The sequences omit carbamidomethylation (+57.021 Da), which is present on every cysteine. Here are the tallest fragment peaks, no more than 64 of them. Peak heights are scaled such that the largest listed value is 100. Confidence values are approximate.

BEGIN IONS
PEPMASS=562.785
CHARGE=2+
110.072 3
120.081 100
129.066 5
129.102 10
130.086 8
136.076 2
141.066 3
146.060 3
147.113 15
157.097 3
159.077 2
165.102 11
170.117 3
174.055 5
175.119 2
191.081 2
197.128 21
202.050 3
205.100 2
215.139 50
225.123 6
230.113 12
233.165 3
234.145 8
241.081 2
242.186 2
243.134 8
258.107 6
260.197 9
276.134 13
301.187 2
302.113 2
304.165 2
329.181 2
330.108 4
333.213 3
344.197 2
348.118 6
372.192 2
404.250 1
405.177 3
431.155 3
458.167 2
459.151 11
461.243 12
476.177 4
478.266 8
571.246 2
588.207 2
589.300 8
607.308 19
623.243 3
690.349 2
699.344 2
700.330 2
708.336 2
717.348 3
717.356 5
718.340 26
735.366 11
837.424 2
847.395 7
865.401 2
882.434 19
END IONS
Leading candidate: ELFQEW[Dioxidation]LK, 0.90
Mods: dioxidation on W6; Chemical formula: C53H77N11O16; Theoretical neutral mass: 1123.5550 Da; Intensity explained: 74%; Backbone bonds with an ion: 6 of 7
What each peak is: 120.081 (imm(F)), 129.102 (y1-H2O), 130.086 (y1-NH3), 147.113 (y1), 215.139 (a2), 225.123 (b2-H2O), 230.113 (QE-CO internal), 242.186 (y2-H2O), 243.134 (b2), 258.107 (QE internal), 260.197 (y2), 276.134 (FQ internal), 330.108 (EW[Dioxidation]-H2O internal), 348.118 (EW[Dioxidation] internal), 372.192 (b3-H2O), 405.177 (FQE internal), 458.167 (QEW[Dioxidation]-H2O internal), 461.243 (y3-NH3), 476.177 (QEW[Dioxidation] internal), 478.266 (y3), 589.300 (y4-H2O), 607.308 (y4), 623.243 (FQEW[Dioxidation] internal), 717.356 (y5-H2O), 718.340 (y5-NH3), 735.366 (y5), 865.401 (y6-NH3), 882.434 (y6)

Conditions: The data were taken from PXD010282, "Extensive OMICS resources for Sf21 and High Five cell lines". Organisms in this study: Spodoptera frugiperda and Trichoplusia ni. Peptides were produced with trypsin as the protease. Multiply charged fragments may be listed at their singly charged m/z, since the data were charge-deconvoluted.